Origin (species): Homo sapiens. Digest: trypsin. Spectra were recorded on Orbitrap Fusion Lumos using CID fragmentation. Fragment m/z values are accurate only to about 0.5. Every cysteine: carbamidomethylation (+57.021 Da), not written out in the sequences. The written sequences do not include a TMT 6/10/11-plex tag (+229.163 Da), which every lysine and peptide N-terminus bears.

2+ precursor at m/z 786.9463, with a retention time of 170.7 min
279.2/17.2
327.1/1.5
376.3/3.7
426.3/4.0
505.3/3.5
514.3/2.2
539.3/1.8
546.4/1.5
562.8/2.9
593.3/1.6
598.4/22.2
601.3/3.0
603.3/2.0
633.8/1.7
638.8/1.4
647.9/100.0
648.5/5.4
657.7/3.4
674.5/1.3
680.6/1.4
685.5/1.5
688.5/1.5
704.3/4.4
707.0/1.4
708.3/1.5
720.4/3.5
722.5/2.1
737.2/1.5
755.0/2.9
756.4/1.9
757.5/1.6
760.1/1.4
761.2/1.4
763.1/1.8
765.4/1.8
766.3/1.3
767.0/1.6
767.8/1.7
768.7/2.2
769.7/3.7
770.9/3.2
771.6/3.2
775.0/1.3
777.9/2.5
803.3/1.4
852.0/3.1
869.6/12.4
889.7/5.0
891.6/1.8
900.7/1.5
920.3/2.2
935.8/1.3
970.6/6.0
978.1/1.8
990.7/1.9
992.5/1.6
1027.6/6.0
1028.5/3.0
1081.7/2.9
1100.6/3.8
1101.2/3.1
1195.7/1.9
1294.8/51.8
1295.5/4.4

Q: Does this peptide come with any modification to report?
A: No.

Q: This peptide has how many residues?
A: 13 residues in total.

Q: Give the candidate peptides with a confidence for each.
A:
  LENVAITGPAVPY, very high, 99%

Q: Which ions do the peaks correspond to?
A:
mz,ion
279.2,y2
704.3,y7
777.9,prec-H2O^2
869.6,b6
970.6,b7
1027.6,b8
1028.5,b8 isotope
1294.8,b11

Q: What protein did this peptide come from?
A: E3 ubiquitin-protein ligase NEDD4 (NEDD4, P46934), residues 925 to 937.

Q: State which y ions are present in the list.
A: y2 and y7.

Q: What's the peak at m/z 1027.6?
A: The ion b8 accounts for m/z 1027.6: the first 8 residues (LENVAITG), charge 1+.